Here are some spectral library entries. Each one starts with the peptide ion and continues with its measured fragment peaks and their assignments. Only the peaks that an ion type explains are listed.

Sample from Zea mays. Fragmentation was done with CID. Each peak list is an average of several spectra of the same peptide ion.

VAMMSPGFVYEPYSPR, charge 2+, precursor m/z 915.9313
302.147	319	b3
359.197	176	y3
492.219	297	a5
502.210	145	b5-H2O
520.218	356	b5
617.280	141	b6
619.312	685	y5
656.311	999	y11 2+
699.831	457	y12 2+
748.355	254	y6
821.354	201	b8
822.367	213	y14-NH3 2+
830.867	149	y14 2+
911.415	380	y7
920.428	266	b9
1010.484	247	y8
1011.473	213	y8 13C
1214.570	246	y10
1311.628	792	y11
1398.659	191	y12
How sure: firm

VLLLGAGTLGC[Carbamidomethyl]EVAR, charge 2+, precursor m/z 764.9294
213.156	145	b2
227.170	112	internal LL
326.237	457	b3
439.320	118	b4
468.345	76	a5
496.343	119	b5
539.384	69	a6
545.759	95	y11 2+
567.378	131	b6
593.297	78	y12-H2O 2+
602.304	293	y12 2+
624.400	47	b7
634.288	93	y5
649.837	61	y13-H2O 2+
658.844	284	y13 2+
691.309	575	y6
707.436	63	b8-H2O
715.387	68	y14 2+
725.447	79	b8
755.917	114	precursor-H2O 2+
804.390	332	y7
820.526	51	b9-H2O
905.439	204	y8
962.460	707	y9
1033.497	318	y10
1090.515	999	y11
1203.599	294	y12
1316.685	113	y13
How sure: firm

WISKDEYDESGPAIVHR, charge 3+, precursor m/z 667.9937
272.170	415	a2
312.171	129	y2
346.708	294	y6 2+
375.220	214	y7 2+
411.240	436	y3
418.736	259	y8 2+
421.249	109	internal AIVH
524.322	575	y4
595.358	475	y5
630.315	86	b5
646.766	134	b11-H2O 2+
662.310	282	precursor-NH3 3+
692.409	999	y6
749.431	803	y7
808.379	106	y14 2+
808.879	127	y14 2+ 13C
836.460	681	y8
842.890	134	y15-H2O 2+
843.388	165	y15-H2O 2+ 13C
851.893	763	y15 2+
908.432	198	y16 2+
922.422	141	b7
965.502	206	y9
1009.442	108	a8
1037.443	257	b8
1080.520	162	y10
1081.540	96	y10 13C
1166.479	158	b9
1310.540	125	b11
How sure: firm

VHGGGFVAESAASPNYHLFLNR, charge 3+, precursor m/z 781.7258
237.130	440	b2
289.158	117	y2
294.150	191	b3
402.238	178	y3
447.217	373	internal FVAE
462.213	238	b10-H2O 2+
471.218	169	b10 2+
471.728	83	b10 2+ 13C
497.731	365	b11-H2O 2+
538.773	155	y8 2+
542.262	268	b12 2+
549.307	478	y4
555.256	367	b6
585.773	160	b13 2+
587.304	868	y9 2+
630.816	351	y10 2+
631.318	361	y10 2+ 13C
654.325	464	b7
662.390	484	y5
701.854	108	y12 2+
725.363	392	b8
745.371	229	y13 2+
745.871	242	y13 2+ 13C
748.692	916	y21 3+
775.709	260	precursor-H2O 3+
799.448	457	y6
809.890	148	y14 2+
810.391	170	y14 2+ 13C
841.382	111	b17 2+
841.877	166	b17 2+ 13C
845.411	308	y15 2+
854.402	344	b9
894.945	210	y16 2+
895.445	319	y16 2+ 13C
923.426	263	b10-H2O
941.438	208	b10
962.508	197	y7
994.460	117	b11-H2O
1045.505	162	y20-NH3 2+
1054.009	999	y20 2+
1083.510	174	b12
1170.538	232	b13
1173.602	616	y9
1260.625	233	y10
1261.638	234	y10 13C
1331.673	179	y11
How sure: firm

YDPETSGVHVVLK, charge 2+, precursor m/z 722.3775
251.097	35	a2
260.193	28	y2
279.092	33	b2
328.142	37	internal PET
359.260	36	y3
376.144	16	b3
458.325	25	y4
470.275	17	y9 2+
505.182	34	b4
525.793	14	y10-H2O 2+
534.796	14	y10 2+
571.264	17	internal PETSGV
574.320	72	y11-H2O 2+
583.323	999	y11 2+
595.382	86	y5
606.229	43	b5
631.828	21	y12-H2O 2+
640.836	141	y12 2+
675.244	31	b6-H2O
693.260	24	b6
694.452	31	y6
713.361	52	precursor-H2O 2+
751.468	104	y7
838.502	176	y8
849.355	22	b8
939.550	232	y9
986.407	21	b9
1068.593	91	y10
1085.478	17	b10
1165.642	110	y11
1184.542	29	b11
How sure: firm